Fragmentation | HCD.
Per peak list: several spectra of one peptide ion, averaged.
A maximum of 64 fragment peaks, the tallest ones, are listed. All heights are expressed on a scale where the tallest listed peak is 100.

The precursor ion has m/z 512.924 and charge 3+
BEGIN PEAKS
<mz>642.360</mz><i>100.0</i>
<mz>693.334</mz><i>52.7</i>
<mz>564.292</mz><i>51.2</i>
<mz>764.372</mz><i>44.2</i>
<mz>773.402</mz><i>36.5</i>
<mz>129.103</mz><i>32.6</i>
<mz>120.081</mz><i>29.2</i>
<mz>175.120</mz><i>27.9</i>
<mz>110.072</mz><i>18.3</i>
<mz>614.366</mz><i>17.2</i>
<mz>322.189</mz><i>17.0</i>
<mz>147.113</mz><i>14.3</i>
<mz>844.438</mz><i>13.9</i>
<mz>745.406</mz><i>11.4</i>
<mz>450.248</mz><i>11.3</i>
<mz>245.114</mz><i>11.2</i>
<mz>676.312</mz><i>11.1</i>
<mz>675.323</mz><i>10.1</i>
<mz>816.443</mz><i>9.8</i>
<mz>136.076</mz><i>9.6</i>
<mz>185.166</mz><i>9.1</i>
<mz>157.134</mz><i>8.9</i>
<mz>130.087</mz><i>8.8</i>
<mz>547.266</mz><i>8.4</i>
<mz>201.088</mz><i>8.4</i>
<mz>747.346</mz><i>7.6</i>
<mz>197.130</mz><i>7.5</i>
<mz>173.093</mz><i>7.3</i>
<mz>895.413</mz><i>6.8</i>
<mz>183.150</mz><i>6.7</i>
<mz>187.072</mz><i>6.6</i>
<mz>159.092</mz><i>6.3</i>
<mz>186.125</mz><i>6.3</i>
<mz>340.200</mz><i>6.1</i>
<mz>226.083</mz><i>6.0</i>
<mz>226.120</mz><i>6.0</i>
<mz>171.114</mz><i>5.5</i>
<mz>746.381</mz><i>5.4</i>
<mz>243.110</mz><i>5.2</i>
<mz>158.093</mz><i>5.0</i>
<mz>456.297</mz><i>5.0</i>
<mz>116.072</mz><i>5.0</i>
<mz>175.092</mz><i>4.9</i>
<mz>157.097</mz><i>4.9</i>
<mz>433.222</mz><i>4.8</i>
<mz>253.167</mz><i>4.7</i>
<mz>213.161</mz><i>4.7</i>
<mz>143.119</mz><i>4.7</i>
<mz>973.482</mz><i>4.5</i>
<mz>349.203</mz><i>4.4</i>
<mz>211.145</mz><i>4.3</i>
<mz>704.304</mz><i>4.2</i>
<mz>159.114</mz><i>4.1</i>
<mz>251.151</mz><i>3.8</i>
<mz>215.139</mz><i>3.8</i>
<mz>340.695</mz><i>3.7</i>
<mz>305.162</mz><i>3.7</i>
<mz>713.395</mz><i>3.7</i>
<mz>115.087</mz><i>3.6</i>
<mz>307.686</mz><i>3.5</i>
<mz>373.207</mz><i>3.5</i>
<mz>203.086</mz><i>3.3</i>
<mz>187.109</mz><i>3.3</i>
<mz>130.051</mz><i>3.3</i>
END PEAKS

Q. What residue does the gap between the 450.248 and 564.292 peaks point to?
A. The difference is 114.044, which corresponds to asparagine (N), residue mass 114.043.

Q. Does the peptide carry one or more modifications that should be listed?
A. No, nothing to report.

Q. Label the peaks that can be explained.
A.
- 175.120: y1
- 322.189: y2
- 450.248: y3
- 564.292: y4
- 693.334: y5
- 764.372: y6
- 895.413: y7
- 456.297: b4
- 642.360: b6
- 773.402: b7
- 844.438: b8
- 973.482: b9
- 158.093: y1-NH3
- 305.162: y2-NH3
- 433.222: y3-NH3
- 547.266: y4-NH3
- 675.323: y5-H2O
- 676.312: y5-NH3
- 747.346: y6-NH3
- 253.167: b2-NH3
- 340.200: b3-NH3
- 614.366: a6
- 745.406: a7
- 816.443: a8
- 129.103: int(VG-CO)
- 157.097: int(VG)
- 159.114: int(SV-CO)
- 173.093: int(AE-CO)
- 175.092: int(MA-CO)
- 187.072: int(GE)
- 187.109: int(SV)
- 201.088: int(AE)
- 203.086: int(MA)
- 243.110: int(NQ)
- 120.081: Imm-F

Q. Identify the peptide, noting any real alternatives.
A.
1) IRSVGEMAENQFR (almost certain)

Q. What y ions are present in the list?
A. y1, y2, y3, y4, y5, y6 and y7.